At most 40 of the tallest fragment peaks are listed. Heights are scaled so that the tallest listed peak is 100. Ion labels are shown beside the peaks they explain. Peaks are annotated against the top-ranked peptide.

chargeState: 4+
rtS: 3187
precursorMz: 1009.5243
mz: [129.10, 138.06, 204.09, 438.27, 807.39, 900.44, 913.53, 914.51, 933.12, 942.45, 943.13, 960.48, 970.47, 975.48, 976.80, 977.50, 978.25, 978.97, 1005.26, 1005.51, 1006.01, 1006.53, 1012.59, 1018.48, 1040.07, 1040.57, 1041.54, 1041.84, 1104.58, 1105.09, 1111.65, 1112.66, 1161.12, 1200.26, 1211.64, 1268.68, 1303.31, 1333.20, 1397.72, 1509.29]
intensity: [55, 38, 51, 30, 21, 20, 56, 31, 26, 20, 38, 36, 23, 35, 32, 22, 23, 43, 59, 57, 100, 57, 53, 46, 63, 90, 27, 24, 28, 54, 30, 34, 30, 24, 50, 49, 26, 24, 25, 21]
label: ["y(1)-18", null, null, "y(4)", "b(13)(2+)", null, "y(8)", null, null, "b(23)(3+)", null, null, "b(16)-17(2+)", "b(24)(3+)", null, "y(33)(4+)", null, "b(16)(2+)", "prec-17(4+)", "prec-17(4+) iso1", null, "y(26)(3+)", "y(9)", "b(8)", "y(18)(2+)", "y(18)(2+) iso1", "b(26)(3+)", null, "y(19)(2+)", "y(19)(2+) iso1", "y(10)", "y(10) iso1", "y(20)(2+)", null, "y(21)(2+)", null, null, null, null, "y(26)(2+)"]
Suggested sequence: KMQQENMKPQEQLTLEPYERDHAVVVGVYRPPPK - 0.90
Theoretical neutral mass: 4034.0506 Da | Mass error: +4.3 ppm | Residues whose order the peaks leave open: M2-K8, P9-L13, P17-A23, G27-R30, P31-K34

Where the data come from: The sample is from Homo sapiens. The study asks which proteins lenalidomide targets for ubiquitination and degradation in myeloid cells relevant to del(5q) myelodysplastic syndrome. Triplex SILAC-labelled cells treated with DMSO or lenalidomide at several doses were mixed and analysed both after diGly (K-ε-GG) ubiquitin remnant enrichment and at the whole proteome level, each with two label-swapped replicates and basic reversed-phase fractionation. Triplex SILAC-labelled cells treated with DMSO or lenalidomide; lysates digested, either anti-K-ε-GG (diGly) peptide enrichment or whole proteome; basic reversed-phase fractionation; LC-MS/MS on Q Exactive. Recorded for this sample: extract: whole proteome; method: triplex SILAC (light/medium/heavy), basic reversed-phase fractionation, Q Exactive; silac mix: light DMSO, medium lenalidomide 1 uM, heavy lenalidomide 10 uM; fraction: 07. Enzyme: trypsin. Fragmentation = HCD.